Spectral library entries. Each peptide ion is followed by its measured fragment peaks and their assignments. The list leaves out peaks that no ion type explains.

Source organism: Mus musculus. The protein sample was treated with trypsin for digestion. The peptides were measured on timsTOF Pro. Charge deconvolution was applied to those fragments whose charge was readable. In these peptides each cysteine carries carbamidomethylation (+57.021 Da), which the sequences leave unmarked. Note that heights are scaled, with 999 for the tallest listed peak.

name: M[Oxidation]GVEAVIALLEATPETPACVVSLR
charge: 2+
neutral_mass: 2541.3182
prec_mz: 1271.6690
mz: [375.231,474.300,504.213,573.370,603.277,716.366,787.398,900.483,901.487,1013.564,1078.616,1142.610,1228.638,1314.692,1329.683,1400.735,1529.758,2542.329]
intensity: [39,39,30,24,180,198,269,172,407,261,17,146,663,117,178,35,20,999]
assignment: ["y3+","y4+","b5+","y5+","b6+","b7+","b8+","b9+","y8+","b10+","b11-CH4SO+","b11+","y11+","b13+","y12+","y13+","y14+","prec+"]
Estimated probability: 99%

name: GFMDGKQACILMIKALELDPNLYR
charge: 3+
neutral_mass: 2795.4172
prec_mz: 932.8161
mz: [373.224,611.287,662.360,722.905,746.320,764.337,777.383,835.367,995.407,1017.038,1019.513,1108.488,1132.599,1136.610,1203.638,1221.566,1331.731,1352.630,1575.867,1906.983,2161.167,2796.426]
intensity: [41,74,978,64,92,108,131,65,110,43,207,193,234,47,311,65,284,33,33,44,46,999]
assignment: ["MIK internal","b11++","y5+","y12++","b7-H2O+","b7+","y6+","b8+","b9+","y17++","y8+","b10+","y9+","y19-NH3++","y10+","b11+","y11+","b12+","y13+","b17+","y18+","prec+"]
Estimated probability: 99%